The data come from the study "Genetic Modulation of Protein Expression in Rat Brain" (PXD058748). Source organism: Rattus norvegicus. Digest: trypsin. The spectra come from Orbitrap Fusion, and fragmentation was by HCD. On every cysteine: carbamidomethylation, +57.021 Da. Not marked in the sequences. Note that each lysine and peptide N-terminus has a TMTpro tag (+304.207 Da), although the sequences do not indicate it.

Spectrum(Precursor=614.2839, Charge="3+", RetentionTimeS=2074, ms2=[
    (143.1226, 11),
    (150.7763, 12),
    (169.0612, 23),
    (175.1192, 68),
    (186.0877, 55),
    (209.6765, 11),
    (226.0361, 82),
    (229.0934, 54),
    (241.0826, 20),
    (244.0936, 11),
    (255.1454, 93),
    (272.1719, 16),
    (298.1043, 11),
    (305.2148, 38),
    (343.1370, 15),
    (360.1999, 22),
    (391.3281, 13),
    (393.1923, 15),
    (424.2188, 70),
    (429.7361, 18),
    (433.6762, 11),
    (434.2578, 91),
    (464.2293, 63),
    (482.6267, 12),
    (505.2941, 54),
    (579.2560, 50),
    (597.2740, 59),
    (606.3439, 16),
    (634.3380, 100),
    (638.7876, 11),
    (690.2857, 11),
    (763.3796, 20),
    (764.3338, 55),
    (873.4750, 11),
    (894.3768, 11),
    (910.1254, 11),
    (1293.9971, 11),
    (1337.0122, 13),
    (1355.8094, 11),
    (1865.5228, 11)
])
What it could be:
1. EAEEGQEGQDAMSR [firm]
PTMs: only the fixed ones; Calculated monoisotopic mass: 1839.8230 Da; Precursor mass error: +3.7 ppm; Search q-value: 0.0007; Protein: Protein unc-13 homolog A (Unc13a, Q62768); Species: Rattus norvegicus; Observed mass: 1839.830 Da; Residues the ladder does not order: G5-E7, G8-Q9, M12-S13
Annotation:
634.3380 b3
434.2578 b1
175.1192 y1
464.2293 y4
186.0877 internal GQ
764.3338 y7
505.2941 b2
579.2560 y5
305.2148 whole tag
763.3796 b4
606.3439 a3
393.1923 y3
244.0936 internal QD
690.2857 y6-NH3